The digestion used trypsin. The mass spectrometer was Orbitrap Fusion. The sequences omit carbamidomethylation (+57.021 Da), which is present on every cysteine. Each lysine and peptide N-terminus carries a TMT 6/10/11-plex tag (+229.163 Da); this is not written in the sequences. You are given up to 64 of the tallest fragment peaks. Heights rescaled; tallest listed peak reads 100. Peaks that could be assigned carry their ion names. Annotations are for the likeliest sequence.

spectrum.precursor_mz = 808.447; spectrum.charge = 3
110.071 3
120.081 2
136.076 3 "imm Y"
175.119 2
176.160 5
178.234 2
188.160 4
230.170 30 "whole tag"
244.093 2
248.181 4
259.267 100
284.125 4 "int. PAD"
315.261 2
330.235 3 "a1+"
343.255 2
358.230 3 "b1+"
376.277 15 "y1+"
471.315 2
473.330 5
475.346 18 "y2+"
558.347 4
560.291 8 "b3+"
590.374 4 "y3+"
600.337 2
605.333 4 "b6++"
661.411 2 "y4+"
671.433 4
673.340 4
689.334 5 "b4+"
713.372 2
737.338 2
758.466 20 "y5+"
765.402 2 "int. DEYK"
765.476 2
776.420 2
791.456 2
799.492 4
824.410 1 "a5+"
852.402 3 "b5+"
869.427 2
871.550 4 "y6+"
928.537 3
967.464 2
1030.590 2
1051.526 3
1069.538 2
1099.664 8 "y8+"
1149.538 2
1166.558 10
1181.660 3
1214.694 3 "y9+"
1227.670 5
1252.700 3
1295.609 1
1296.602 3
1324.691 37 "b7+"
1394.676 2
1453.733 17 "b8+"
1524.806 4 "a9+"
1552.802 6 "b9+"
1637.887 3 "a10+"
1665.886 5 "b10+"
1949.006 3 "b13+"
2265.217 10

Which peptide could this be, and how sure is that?
1. QSDEYKN(deam)EVLPADVK 99%

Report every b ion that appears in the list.
b1, b3, b4, b5, b6, b7, b8, b9, b10 and b13.

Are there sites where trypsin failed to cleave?
1: after K6.

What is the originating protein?
Transketolase (tkt, P45694), residues 594 to 608.